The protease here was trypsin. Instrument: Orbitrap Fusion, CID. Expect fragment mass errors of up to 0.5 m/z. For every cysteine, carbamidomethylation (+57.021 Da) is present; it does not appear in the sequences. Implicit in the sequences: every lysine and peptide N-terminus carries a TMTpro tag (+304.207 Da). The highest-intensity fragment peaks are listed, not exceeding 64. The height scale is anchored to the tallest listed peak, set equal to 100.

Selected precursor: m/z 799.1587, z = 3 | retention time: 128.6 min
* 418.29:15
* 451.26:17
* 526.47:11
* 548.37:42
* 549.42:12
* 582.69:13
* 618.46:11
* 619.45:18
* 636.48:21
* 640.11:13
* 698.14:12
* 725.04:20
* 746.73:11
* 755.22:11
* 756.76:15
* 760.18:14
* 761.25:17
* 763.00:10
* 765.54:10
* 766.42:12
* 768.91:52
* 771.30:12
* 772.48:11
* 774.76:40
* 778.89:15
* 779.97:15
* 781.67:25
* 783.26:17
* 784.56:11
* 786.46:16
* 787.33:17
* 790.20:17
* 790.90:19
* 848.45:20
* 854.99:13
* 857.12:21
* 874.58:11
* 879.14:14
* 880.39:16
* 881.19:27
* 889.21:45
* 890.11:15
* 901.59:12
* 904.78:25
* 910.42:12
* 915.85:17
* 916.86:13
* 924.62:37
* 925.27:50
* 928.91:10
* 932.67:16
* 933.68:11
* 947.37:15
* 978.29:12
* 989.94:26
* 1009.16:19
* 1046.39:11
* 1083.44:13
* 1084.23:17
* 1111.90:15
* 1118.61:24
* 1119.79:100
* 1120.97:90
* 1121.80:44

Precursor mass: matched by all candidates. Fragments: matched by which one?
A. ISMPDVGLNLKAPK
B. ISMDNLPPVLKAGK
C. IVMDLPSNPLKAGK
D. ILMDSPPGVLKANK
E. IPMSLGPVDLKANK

A

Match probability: 99%
Fragment assignments:
b11++: 889.21
y2: 548.37
y9++: 774.76
b12++: 924.62
y8++: 725.04
b5: 848.45
y3: 619.45
y1: 451.26
b1: 418.29
y6++: 640.11
y2 isotope: 549.42
y4++: 526.47